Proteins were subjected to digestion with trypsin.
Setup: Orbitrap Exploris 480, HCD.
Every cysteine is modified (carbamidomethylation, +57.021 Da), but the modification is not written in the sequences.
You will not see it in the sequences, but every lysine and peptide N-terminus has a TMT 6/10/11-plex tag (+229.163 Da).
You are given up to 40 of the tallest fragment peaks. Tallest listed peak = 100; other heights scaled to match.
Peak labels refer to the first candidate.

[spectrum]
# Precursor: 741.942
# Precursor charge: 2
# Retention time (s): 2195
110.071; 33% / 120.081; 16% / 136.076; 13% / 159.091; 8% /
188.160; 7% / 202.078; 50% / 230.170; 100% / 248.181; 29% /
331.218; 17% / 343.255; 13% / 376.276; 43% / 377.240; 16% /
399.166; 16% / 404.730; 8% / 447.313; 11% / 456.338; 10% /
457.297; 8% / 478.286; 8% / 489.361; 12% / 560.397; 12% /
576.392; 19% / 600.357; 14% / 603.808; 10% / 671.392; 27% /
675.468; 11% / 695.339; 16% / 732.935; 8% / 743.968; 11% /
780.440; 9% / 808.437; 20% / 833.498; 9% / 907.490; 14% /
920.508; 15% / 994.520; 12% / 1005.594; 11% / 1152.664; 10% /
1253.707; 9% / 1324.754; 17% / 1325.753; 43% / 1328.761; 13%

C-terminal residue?
It is lysine (K).

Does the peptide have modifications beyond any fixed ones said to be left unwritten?
None to report.

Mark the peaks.
376.276 y1, 489.361 y2, 576.392 y3, 1005.594 y7, 1152.664 y8, 331.218 b1, 478.286 b2, 695.339 b4, 907.490 b6, 994.520 b7, 732.935 parent-H2O++, 120.081 Imm-F, 230.170 tag ion

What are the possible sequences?
TFGCIVSLK
Certainty: 99%